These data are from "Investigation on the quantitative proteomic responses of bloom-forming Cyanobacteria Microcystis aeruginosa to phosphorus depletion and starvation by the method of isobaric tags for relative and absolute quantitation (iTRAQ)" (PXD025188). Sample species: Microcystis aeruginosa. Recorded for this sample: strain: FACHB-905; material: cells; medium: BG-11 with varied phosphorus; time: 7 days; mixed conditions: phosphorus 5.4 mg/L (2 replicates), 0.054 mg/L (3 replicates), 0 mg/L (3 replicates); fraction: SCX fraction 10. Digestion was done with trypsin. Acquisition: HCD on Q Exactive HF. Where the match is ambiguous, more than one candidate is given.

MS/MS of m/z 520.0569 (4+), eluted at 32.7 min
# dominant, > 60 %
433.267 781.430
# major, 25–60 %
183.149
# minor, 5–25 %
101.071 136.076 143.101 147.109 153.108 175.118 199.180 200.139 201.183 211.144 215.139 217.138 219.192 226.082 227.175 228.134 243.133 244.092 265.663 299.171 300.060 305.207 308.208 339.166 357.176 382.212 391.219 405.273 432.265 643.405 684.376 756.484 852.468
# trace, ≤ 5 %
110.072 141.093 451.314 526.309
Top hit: [iTRAQ8plex]-QPIILENLAPGTHTLR
ID confidence: 0.99
Modifications: an iTRAQ 8-plex tag on the N-terminus
Formula: C86[13C]7H157N26[15N]O26
Calculated monoisotopic mass: 2076.1998 Da
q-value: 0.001
Identified fragments:
* 433.267 = b1
* 781.430 = y7
* 183.149 = int(PI-CO)
* 852.468 = y8
* 391.219 = y7²⁺
* 357.176 = int(LEN)
* 643.405 = b3
* 244.092 = int(EN)
* 211.144 = int(PI)
* 199.180 = int(II-CO)
* 200.139 = int(NL-CO)
* 175.118 = y1
* 684.376 = y6
* 228.134 = int(NL)
* 243.133 = int(LE)
* 405.273 = a1
* 101.071 = immonium Q
* 226.082 = int(EN-H2O)
* 756.484 = b4
* 227.175 = int(II)
* 299.171 = int(NLA)
* 215.139 = int(TL)
* 339.166 = int(LEN-H2O)
* 382.212 = y7-H2O²⁺
* 110.072 = immonium H
* 526.309 = y4